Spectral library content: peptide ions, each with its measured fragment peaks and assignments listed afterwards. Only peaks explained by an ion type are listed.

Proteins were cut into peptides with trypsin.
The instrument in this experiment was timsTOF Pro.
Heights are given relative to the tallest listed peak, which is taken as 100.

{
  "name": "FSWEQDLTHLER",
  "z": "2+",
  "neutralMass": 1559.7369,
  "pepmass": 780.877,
  "data": [[403.175, 7.6, "b3-H2O"], [417.242, 4.0, "y3"], [421.186, 2.6, "b3"], [531.222, 3.5, "internal SWEQ"], [532.219, 3.5, "b4-H2O"], [550.230, 7.9, "b4"], [554.301, 15.0, "y4"], [562.267, 2.8, "y9-NH3^2"], [570.784, 5.5, "y9^2"], [655.349, 18.7, "y5"], [707.341, 14.9, "y11^2"], [707.840, 21.7, "y11^2 isotope"], [768.430, 7.9, "y6"], [793.309, 6.1, "b6"], [866.441, 8.5, "y7-NH3"], [883.461, 28.1, "y7"], [994.495, 7.2, "y8-NH3"], [1011.523, 46.4, "y8"], [1140.560, 20.7, "y9"], [1308.614, 22.6, "y10-H2O"], [1326.646, 33.8, "y10"], [1395.646, 6.8, "y11-H2O"], [1413.686, 2.2, "y11"], [1560.743, 100.0, "prec"]]
}
P(correct): 99%

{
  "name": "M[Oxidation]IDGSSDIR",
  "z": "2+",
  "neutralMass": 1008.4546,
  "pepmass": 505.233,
  "data": [[288.200, 37.8, "y2"], [347.119, 2.1, "internal DGSS"], [376.153, 2.1, "b3"], [386.202, 2.7, "y3-NH3"], [577.291, 9.7, "y5"], [616.305, 4.3, "y6-H2O"], [617.286, 2.1, "y6-NH3"], [634.315, 58.7, "y6"], [658.265, 2.8, "b7-CH4SO"], [749.341, 100.0, "y7"], [862.422, 11.5, "y8"]]
}
P(correct): 99%